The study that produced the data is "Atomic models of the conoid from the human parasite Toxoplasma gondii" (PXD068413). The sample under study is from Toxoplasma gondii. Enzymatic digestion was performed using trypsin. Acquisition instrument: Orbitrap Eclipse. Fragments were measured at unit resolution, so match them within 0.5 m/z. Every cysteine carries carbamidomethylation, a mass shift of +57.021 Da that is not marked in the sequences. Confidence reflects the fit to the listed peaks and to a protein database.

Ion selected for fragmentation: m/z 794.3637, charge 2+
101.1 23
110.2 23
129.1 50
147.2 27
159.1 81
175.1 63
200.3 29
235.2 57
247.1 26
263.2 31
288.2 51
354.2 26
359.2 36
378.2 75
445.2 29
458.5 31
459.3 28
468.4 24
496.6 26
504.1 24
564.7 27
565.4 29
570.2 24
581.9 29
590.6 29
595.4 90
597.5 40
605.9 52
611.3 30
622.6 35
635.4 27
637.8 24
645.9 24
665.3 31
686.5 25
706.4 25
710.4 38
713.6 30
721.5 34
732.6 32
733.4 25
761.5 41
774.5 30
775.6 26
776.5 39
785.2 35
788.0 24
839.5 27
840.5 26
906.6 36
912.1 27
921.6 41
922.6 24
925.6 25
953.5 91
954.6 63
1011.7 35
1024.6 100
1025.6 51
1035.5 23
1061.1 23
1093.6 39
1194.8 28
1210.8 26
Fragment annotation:
mz,ion
110.2,immonium H
159.1,immonium W
175.1,y1
235.2,a2
263.2,b2
288.2,y2
359.2,y3
378.2,b3
458.5,y4
468.4,y8-H2O²⁺
595.4,y5
605.9,y10²⁺
635.4,b5
710.4,y6
785.2,precursor-H2O²⁺
839.5,y7
953.5,y8
954.6,y8+i
1024.6,y9
1025.6,y9+i
Ranking:
- DFDWANEDHVALR, 0.99
PTMs: none | Elemental formula: C70H98N20O23 | Precursor error: +0.9 ppm | Backbone bonds with an ion: 11 of 12 | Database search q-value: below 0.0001 | Protein's organism: Toxoplasma gondii | Stretches of unproven order: D1-F2